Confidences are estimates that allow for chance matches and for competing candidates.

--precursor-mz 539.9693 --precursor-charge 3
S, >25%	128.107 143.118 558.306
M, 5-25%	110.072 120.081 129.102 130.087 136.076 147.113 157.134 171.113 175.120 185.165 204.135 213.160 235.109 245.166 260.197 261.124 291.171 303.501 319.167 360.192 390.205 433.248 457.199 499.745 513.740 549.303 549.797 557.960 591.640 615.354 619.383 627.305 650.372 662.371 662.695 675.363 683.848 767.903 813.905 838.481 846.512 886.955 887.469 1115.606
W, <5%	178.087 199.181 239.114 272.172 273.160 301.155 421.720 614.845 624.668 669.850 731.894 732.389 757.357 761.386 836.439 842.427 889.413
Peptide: (ac)-LYAIPTNKEITQGK
Match confidence: probable
Modified residues: acetylation on the N-terminus
Chemical formula: C73H120N18O23
Theoretical neutral mass: 1616.8774 Da
Mass error: +5.4 ppm
Share of listed intensity explained: 38%
Cleavages seen: 8 of 13
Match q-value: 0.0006
Order not shown by the fragments: P5-K8, E9-I10, T11-Q12
Labelled peaks: 128.107 is a1, 129.102 is y1-H2O, 130.087 is y1-NH3, 136.076 is immonium Y, 147.113 is y1, 204.135 is y2, 291.171 is a2, 301.155 is b2-H2O, 319.167 is b2, 390.205 is b3, 433.248 is y4, 549.303 is y10-H2O^2, 549.797 is y10-NH3^2, 558.306 is y10^2, 614.845 is y11^2, 650.372 is y12^2, 675.363 is y6, 731.894 is y13^2, 732.389 is y13^2 M+1, 1115.606 is y10

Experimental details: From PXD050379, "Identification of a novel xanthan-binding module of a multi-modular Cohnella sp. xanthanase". Sample: Cohnella sp. Sample details: strain: 56 VKM B-36720; genome: JAZDQE000000000; material: culture supernatant (secretome); extract: in-gel tryptic digest. Proteolysis was carried out with trypsin. Precursors were fragmented using HCD; instrument: Q Exactive HF.